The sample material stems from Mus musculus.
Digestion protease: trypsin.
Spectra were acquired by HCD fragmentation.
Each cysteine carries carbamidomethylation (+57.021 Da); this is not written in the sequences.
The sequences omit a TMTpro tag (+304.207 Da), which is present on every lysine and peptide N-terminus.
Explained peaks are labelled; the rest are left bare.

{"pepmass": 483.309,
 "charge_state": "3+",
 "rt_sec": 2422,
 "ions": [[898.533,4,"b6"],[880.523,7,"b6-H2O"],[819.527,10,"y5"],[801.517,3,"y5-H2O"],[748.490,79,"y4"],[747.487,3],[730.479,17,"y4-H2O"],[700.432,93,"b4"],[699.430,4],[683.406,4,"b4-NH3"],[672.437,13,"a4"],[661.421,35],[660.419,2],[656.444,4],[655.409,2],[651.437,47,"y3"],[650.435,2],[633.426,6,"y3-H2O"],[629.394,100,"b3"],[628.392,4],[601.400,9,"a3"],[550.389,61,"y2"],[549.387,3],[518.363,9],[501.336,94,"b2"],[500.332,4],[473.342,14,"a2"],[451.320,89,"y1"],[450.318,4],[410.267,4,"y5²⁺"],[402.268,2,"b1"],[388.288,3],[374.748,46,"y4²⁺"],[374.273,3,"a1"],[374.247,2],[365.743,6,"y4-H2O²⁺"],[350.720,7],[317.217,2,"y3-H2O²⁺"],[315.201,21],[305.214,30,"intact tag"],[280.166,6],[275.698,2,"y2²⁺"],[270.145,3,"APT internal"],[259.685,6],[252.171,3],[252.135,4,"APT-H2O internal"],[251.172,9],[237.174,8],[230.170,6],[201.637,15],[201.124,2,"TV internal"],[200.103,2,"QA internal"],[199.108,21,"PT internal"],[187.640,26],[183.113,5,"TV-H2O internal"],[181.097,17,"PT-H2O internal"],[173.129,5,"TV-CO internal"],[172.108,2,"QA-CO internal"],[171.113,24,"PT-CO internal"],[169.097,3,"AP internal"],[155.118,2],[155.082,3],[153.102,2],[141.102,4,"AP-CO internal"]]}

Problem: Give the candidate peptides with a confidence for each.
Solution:
#1 PVQAPTVK (prob. 99%)